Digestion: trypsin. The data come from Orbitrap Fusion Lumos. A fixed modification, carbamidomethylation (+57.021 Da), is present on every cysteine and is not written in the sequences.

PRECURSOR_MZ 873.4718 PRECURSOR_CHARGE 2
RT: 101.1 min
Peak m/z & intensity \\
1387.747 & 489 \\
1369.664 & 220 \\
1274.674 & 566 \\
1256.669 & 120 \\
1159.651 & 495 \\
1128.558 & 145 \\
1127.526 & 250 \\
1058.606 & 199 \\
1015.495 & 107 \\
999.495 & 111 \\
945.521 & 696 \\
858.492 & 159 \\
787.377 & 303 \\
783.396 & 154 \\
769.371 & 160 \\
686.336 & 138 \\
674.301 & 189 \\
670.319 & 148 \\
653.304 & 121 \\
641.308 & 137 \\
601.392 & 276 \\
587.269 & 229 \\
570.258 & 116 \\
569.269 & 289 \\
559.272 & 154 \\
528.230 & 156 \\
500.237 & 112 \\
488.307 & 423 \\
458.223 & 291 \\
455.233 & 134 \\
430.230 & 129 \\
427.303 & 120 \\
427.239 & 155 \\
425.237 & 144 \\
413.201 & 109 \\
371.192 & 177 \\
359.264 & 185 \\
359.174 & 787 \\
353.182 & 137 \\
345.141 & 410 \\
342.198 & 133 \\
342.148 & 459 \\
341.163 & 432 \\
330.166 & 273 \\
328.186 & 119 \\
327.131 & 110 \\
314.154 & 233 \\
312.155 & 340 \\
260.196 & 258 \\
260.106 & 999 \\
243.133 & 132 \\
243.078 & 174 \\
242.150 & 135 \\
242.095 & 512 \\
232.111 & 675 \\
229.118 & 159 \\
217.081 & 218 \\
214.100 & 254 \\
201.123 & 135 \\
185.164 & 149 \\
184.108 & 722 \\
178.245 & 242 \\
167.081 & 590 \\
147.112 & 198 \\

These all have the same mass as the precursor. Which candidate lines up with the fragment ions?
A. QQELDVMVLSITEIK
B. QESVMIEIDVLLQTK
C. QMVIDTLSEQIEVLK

The answer is C. Matched fragment ions of the b and y series: 3 for A, 3 for B and 12 for C.

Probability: 99%
Identified fragments: 147.112 [y1], 201.123 [int. LS], 217.081 [int. DT], 229.118 [int. ID], 232.111 [a2], 242.095 [b2-H2O], 242.150 [int. QI], 243.078 [b2-NH3], 243.133 [int. IE], 260.106 [b2], 260.196 [y2], 312.155 [int. IDT-H2O], 327.131 [int. SEQ-H2O], 328.186 [int. VID], 330.166 [int. IDT], 341.163 [b3-H2O], 342.148 [b3-NH3], 345.141 [int. SEQ], 353.182 [int. EQI-H2O], 359.174 [b3], 359.264 [y3], 371.192 [int. EQI], 455.233 [b4-NH3], 458.223 [int. LSEQ], 488.307 [y4], 500.237 [int. EQIE], 569.269 [b5-H2O], 570.258 [b5-NH3], 601.392 [y5], 670.319 [b6-H2O], 783.396 [b7-H2O], 858.492 [y7], 945.521 [y8], 1058.606 [y9], 1127.526 [b10-H2O], 1159.651 [y10], 1256.669 [y11-H2O], 1274.674 [y11], 1369.664 [b12-H2O]